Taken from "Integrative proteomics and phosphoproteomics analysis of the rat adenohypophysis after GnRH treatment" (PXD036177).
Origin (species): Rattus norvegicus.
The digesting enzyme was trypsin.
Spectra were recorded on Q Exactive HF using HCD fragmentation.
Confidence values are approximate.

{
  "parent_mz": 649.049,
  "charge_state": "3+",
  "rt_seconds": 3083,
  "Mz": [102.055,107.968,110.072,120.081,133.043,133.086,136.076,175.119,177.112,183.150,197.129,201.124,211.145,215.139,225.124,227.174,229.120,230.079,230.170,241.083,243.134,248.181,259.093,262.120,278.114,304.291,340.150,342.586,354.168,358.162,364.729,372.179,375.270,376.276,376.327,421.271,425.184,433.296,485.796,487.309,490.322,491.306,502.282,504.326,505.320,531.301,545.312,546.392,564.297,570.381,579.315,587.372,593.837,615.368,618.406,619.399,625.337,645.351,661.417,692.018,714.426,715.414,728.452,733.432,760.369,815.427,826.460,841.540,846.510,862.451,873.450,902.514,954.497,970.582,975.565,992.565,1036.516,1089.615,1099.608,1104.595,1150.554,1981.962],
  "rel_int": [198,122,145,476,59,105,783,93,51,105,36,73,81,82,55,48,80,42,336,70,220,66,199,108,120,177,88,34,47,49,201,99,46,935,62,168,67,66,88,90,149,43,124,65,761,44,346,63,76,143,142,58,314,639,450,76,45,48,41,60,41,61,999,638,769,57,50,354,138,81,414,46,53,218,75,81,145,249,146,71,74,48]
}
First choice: [+229.1629]-NASILLEELDLEK[+229.1629]
How sure: firm, 99%
Modified residues: a TMT 6/10/11-plex tag on the N-terminus and a TMT 6/10/11-plex tag on K13; Molecular formula: C81[13C]8H151N17[15N]2O28; Matched intensity: 45%; Bonds covered: 10 of 12; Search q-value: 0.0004; Protein match: Ankyrin repeat domain-containing protein 17 (Ankrd17, A0A8I6AAR9); Protein positions: 1465-1477; Precursor neutral mass: 1944.125 Da; Residues the ladder does not order: N1-S3
Fragment ions:
| m/z | ion |
|---|---|
| 376.28 | y1+ |
| 505.32 | y2+ |
| 618.41 | y3+ |
| 733.43 | y4+ |
| 846.51 | y5+ |
| 975.57 | y6+ |
| 1104.60 | y7+ |
| 502.28 | b3+ |
| 615.37 | b4+ |
| 728.45 | b5+ |
| 841.54 | b6+ |
| 970.58 | b7+ |
| 1099.61 | b8+ |
| 487.31 | y2-H2O+ |
| 715.41 | y4-H2O+ |
| 587.37 | a4+ |
| 340.15 | internal ELD-H2O |
| 354.17 | internal LEE-H2O |
| 358.16 | internal ELD |
| 372.18 | internal LEE |
| 102.06 | Imm-E |
| 230.17 | intact tag |